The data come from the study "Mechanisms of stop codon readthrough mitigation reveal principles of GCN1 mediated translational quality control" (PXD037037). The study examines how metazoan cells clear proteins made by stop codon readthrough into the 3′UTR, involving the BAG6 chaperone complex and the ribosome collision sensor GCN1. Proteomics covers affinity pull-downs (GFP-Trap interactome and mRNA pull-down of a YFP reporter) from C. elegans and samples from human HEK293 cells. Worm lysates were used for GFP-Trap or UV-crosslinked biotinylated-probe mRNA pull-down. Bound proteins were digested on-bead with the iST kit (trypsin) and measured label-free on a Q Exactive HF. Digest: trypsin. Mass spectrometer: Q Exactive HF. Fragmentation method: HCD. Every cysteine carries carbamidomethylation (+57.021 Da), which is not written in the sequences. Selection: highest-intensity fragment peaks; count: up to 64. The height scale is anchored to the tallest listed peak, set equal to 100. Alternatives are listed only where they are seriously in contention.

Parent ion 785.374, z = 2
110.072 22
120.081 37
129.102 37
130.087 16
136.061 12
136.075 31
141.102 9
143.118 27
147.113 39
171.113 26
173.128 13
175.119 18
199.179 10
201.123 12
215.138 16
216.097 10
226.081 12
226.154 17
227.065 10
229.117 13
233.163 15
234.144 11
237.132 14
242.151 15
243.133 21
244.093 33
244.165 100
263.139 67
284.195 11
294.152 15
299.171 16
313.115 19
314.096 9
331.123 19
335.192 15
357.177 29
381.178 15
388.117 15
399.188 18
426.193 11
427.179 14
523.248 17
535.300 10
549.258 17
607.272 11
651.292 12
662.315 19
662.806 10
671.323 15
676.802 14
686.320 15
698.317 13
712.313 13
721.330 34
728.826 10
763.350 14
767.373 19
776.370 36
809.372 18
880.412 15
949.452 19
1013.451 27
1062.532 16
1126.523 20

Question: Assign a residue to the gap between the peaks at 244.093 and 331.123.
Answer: The distance between the peaks is 87.030, which fits the residue mass of serine (S), 87.032.

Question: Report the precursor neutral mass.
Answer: 1568.733 Da, which is the difference m/z − 1.00728 multiplied by 2.

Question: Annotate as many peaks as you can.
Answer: y1 = 147.113; y1-H2O = 129.102; p-H2O++ = 776.370; y13++ = 721.330; b2 = 244.093; y9 = 1013.451; y10 = 1126.523; b3-H2O = 313.115; b3 = 331.123; y1-NH3 = 130.087; y10-CH4SO = 1062.532; y3 = 335.192; b4-NH3 = 427.179; b2-H2O = 226.081; y2 = 234.144; b4-H2O = 426.193; b2-NH3 = 227.065; y5 = 535.300; a2 = 216.097; b3-NH3 = 314.096

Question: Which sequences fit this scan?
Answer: QDSILSM(+15.99)DESLTSK
Certainty: 0.99
Other possibilities: none found

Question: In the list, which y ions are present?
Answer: y1, y2, y3, y5, y9, y10 and y13.